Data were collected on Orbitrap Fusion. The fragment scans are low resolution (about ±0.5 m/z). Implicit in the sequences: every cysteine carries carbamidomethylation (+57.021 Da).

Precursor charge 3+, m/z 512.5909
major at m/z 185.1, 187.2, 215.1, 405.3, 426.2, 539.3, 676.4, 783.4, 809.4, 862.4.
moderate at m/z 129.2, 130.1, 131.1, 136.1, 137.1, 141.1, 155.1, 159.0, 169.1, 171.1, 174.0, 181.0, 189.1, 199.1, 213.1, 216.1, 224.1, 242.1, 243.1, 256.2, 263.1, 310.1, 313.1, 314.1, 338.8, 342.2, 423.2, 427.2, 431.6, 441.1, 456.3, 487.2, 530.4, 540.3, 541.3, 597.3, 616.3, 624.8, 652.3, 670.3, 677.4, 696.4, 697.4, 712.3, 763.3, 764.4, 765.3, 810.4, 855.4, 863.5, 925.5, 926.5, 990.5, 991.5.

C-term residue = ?
Arginine (R).

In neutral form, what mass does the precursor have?
By the relation M = (m/z − 1.00728) × 3, M is 1534.751 Da.

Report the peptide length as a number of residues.
13 residues long.

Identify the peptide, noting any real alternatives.
#1 ESAGNSQWHLLQR[Label:13C(6)15N(4)] | 99%

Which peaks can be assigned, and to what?
159.0 (Imm-W), 185.1 (y1+), 189.1 (a2+), 199.1 (b2-H2O+), 313.1 (y2+), 338.8 (y5++), 426.2 (y3+), 431.6 (y6++), 530.4 (y8-H2O++), 539.3 (y4+), 540.3 (y4+ iso1), 624.8 (y10++), 676.4 (y5+), 677.4 (y5+ iso1), 862.4 (y6+), 863.5 (y6+ iso1), 990.5 (y7+)

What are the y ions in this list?
y1, y2, y3, y4, y5, y6, y7 and y10.